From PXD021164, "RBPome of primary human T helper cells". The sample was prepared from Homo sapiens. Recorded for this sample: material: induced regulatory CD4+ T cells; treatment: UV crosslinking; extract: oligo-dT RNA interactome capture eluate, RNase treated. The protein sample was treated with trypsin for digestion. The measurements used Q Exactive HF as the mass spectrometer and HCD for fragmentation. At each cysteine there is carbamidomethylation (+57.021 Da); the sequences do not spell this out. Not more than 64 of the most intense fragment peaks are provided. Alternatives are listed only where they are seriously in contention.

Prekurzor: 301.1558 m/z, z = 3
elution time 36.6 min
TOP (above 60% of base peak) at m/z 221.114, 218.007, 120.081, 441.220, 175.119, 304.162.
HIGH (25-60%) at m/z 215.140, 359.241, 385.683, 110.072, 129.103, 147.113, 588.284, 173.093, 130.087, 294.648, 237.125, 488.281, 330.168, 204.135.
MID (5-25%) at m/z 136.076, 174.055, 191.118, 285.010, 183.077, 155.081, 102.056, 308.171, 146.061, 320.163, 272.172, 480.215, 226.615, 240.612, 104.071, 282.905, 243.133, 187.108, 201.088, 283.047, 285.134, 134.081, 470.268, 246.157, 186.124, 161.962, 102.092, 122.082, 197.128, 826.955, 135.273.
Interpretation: LEAFHER
Estimated probability: 0.99
PTMs: none
Chemical formula: C40H60N12O12
Monoisotopic mass: 900.4454 Da
Backbone bonds with an ion: 5 of 6
Protein match: Scaffold attachment factor B2 (SAFB2, Q14151)
Position in protein: 651-657
Species: Homo sapiens
Observed mass: 900.446 Da
Order not shown by the fragments: L1-E2
Identified fragments: 175.119 y1; 304.162 y2; 441.220 y3; 221.114 y3++; 588.284 y4; 294.648 y4++; 330.168 y5++; 243.133 b2; 385.683 y6-H2O++; 215.140 a2; 173.093 EA-CO internal; 183.077 EA-H2O internal; 201.088 EA internal; 285.134 FH internal; 102.056 immonium E; 110.072 immonium H; 120.081 immonium F